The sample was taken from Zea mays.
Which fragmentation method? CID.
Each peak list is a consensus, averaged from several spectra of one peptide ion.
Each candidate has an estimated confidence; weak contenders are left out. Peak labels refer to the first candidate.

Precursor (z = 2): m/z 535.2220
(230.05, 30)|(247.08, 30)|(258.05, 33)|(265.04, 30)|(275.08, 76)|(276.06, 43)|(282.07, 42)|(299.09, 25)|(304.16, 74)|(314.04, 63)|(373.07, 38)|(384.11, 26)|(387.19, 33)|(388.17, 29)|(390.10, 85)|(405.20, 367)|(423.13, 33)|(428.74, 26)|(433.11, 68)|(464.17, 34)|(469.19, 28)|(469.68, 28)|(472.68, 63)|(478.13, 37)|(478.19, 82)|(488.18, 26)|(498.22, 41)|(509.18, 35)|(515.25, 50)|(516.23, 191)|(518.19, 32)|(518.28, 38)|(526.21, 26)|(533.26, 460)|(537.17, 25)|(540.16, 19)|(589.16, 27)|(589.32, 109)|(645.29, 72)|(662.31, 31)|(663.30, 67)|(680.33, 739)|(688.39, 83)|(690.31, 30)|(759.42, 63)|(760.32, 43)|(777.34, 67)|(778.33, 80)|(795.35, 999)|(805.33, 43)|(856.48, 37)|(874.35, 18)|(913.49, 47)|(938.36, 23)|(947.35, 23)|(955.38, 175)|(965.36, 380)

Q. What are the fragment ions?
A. 795.35 = y6; 680.33 = y5; 533.26 = y4; 405.20 = y3; 516.23 = y4-NH3; 955.38 = y7; 390.10 = b3; 478.19 = y7^2; 778.33 = y6-NH3; 275.08 = b2; 304.16 = y2; 777.34 = y6-H2O; 663.30 = y5-NH3; 515.25 = y4-H2O; 276.06 = internal C[Carbamidomethyl]D; 373.07 = b3-NH3; 509.18 = a4; 423.13 = internal C[Carbamidomethyl]DF; 387.19 = y3-H2O; 258.05 = b2-NH3; 662.31 = y5-H2O; 247.08 = a2; 388.17 = y3-NH3; 469.19 = y7-H2O^2; 469.68 = y7-NH3^2; 526.21 = prec-H2O^2; 537.17 = b4; 938.36 = y7-NH3

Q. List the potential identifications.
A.
  NC[Carbamidomethyl]DFQTER: firm, 99%

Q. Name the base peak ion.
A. What appears at m/z 795.35 is y6, namely the last 6 residues (DFQTER), charge 1+.